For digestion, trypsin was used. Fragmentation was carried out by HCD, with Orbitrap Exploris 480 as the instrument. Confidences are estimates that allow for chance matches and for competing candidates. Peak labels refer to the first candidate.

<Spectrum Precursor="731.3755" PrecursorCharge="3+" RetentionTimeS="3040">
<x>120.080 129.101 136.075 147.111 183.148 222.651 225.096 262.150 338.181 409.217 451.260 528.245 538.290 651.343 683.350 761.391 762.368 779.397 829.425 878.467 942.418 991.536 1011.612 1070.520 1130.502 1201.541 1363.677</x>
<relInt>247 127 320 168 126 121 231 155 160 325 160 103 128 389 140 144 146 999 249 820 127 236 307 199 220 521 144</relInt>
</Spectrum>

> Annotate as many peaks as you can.
| m/z | ion |
|---|---|
| 262.150 | y2 |
| 409.217 | y3 |
| 651.343 | y5 |
| 779.397 | y6 |
| 878.467 | y7 |
| 1363.677 | y12 |
| 225.096 | b2 |
| 338.181 | b3 |
| 451.260 | b4 |
| 538.290 | b5 |
| 1130.502 | b10 |
| 1201.541 | b11 |
| 761.391 | y6-18 |
| 762.368 | y6-17 |
| 683.350 | b6-18 |
| 528.245 | b9-18^2 |
| 120.080 | immonium F |
| 136.075 | immonium Y |

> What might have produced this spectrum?
SHLISYQEDGALVQELFSR
Assignment confidence: strong